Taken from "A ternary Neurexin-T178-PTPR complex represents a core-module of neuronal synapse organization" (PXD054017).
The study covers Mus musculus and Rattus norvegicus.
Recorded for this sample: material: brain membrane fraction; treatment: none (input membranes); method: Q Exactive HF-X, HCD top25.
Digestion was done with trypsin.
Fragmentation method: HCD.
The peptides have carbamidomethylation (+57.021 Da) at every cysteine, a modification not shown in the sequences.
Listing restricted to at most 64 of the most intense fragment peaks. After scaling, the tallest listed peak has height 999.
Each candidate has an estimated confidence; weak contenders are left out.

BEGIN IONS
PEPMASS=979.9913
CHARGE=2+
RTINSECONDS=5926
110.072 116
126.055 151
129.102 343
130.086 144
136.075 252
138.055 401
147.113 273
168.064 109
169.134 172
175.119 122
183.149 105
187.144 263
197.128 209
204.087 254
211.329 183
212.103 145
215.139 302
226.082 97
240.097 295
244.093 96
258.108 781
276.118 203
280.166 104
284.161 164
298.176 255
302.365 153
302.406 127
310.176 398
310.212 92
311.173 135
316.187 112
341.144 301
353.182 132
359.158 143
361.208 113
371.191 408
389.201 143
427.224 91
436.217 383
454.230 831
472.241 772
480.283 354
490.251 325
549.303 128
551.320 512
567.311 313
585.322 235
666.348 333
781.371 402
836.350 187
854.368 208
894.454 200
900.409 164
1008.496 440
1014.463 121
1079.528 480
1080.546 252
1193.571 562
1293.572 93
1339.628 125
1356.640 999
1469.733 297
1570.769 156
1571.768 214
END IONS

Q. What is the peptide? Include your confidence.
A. SSTLTIYNANIDDAGIYK [very high, 99%]

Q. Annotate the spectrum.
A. 129.10 y1-H2O, 130.09 y1-NH3, 136.08 imm Y, 147.11 y1, 187.14 TL-CO internal, 197.13 TL-H2O internal, 215.14 TL internal, 244.09 DAG internal, 258.11 b3-H2O, 276.12 b3, 298.18 TLT-H2O internal, 310.18 y2, 316.19 TLT internal, 361.21 a4, 371.19 b4-H2O, 389.20 b4, 472.24 b5-H2O, 480.28 y4, 490.25 b5, 551.32 y5, 585.32 b6-H2O, 666.35 y6, 781.37 y7, 894.45 y8, 1008.50 y9, 1079.53 y10, 1080.55 y10 iso1, 1193.57 y11, 1339.63 y12-NH3, 1356.64 y12, 1469.73 y13, 1570.77 y14, 1571.77 y14 iso1

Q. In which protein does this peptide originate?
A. Neural cell adhesion molecule 1 (Ncam1, P13595, Mus musculus), residues 78 to 95 (not unique: other genes encoding it, 1).